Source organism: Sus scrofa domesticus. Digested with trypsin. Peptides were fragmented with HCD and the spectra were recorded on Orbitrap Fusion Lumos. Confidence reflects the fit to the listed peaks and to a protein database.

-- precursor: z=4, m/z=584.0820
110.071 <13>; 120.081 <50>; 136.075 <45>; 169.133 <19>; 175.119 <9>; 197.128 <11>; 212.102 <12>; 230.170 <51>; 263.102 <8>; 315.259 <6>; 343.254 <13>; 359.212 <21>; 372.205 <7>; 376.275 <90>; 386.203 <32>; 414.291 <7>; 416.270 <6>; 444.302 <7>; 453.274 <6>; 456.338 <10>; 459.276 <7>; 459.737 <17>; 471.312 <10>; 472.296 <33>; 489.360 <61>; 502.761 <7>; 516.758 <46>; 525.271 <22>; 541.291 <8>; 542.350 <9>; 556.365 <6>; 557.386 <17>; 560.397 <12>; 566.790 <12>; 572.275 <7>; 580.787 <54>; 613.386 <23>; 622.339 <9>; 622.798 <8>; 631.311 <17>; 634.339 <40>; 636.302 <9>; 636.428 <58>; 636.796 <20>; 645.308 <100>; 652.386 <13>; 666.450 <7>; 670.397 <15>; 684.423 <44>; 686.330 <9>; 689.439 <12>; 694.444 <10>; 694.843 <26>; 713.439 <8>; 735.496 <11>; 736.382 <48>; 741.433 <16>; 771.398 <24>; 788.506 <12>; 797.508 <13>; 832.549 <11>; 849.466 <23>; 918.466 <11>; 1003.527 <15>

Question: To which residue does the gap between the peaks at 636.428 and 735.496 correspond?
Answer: Here the gap is 99.068, a match for valine (V) with its residue mass of 99.068.

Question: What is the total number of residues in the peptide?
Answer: The peptide is 16 residues long.

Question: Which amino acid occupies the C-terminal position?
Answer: The residue is lysine (K).

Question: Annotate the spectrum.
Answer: 376.28: y1+, 489.36: y2+, 636.43: y3+, 735.50: y4+, 832.55: y5+, 634.34: b4+, 771.40: b5+, 386.20: b5++, 918.47: b6+, 459.74: b6++, 516.76: b7++, 580.79: b8++, 645.31: b9++, 694.84: b10++, 572.28: b8-NH3++, 636.30: b9-H2O++, 636.80: b9-NH3++, 686.33: b10-NH3++, 169.13: PV-CO internal, 197.13: PV internal, 110.07: immonium H, 120.08: immonium F, 230.17: intact tag

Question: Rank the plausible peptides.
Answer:
1) (+229.16)-FAADHFNQEVLPVFLK(+229.16), 0.99
Likely also present: (+229.16)-GATYNIIVEALK(+229.16) (3+), giving 459.28: b3+, 560.40: y3+, 622.34: b4+, 689.44: y4+, 736.38: b5+, 788.51: y5+, 849.47: b6+